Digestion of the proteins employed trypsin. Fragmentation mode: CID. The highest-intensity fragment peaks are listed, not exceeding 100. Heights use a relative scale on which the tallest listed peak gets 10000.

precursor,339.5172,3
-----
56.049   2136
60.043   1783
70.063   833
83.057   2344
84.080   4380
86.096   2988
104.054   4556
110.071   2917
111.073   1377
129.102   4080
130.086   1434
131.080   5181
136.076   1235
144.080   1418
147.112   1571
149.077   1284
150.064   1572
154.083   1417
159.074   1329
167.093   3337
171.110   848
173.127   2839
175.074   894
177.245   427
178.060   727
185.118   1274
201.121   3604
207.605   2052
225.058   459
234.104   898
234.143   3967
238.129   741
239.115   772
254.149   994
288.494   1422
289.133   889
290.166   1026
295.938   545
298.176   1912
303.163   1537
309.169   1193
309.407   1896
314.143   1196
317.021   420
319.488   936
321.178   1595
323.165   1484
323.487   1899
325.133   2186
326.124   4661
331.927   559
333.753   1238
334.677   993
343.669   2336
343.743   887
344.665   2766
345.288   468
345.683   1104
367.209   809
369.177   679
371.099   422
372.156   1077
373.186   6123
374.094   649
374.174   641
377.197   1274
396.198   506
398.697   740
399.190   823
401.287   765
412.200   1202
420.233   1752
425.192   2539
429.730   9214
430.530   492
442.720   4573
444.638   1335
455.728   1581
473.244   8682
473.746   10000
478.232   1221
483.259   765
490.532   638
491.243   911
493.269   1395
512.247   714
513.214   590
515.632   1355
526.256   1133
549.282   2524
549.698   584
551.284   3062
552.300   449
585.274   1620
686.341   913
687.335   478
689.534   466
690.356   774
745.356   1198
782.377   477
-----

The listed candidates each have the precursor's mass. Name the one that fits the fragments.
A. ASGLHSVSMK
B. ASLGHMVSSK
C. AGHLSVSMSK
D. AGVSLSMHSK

(B)

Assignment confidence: probable, 90%
Ion assignments: 147.112 -> y1; 234.143 -> y2; 321.178 -> y3; 551.284 -> y5; 745.356 -> y7; 373.186 -> y7++; 429.730 -> y8++; 473.244 -> y9++; 159.074 -> b2; 129.102 -> y1-H2O; 130.086 -> y1-NH3; 303.163 -> y3-H2O; 254.149 -> b3-H2O; 131.080 -> a2; 425.192 -> int(GHMV); 84.080 -> Imm-K-NH3; 86.096 -> Imm-L/I; 104.054 -> Imm-M; 110.071 -> Imm-H; 473.746 -> y9++ M+1